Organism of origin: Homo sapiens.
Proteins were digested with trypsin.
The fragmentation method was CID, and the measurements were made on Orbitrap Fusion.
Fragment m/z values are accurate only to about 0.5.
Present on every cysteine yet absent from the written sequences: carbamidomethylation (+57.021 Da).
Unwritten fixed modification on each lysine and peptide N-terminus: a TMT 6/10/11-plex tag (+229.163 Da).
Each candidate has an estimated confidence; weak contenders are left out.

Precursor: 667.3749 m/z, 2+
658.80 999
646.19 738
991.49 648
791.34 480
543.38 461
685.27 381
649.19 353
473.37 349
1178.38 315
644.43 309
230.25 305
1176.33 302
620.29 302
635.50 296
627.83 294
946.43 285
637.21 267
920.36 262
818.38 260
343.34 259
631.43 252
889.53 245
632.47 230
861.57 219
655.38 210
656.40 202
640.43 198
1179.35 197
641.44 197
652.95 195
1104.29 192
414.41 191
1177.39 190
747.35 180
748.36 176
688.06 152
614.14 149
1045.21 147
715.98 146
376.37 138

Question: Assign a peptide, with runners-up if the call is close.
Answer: {"LAEFGAAGVNR": "confident"}

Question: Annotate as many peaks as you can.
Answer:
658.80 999 prec-H2O++
646.19 738 unassigned
991.49 648 y10
791.34 480 y8
543.38 461 b3
685.27 381 unassigned
649.19 353 unassigned
473.37 349 unassigned
1178.38 315 unassigned
644.43 309 y7
230.25 305 unassigned
1176.33 302 unassigned
620.29 302 unassigned
635.50 296 unassigned
627.83 294 unassigned
946.43 285 b8
637.21 267 unassigned
920.36 262 y9
818.38 260 b6
343.34 259 b1
631.43 252 unassigned
889.53 245 b7
632.47 230 unassigned
861.57 219 unassigned
655.38 210 unassigned
656.40 202 unassigned
640.43 198 unassigned
1179.35 197 unassigned
641.44 197 unassigned
652.95 195 unassigned
1104.29 192 unassigned
414.41 191 b2
1177.39 190 unassigned
747.35 180 b5
748.36 176 unassigned
688.06 152 unassigned
614.14 149 unassigned
1045.21 147 unassigned
715.98 146 unassigned
376.37 138 unassigned

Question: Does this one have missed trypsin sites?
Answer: No missed sites.

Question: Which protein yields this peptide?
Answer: Radical S-adenosyl methionine domain-containing protein 1, mitochondrial (RSAD1, Q9HA92), residues 142 to 152.

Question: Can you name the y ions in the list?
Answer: y7, y8, y9 and y10.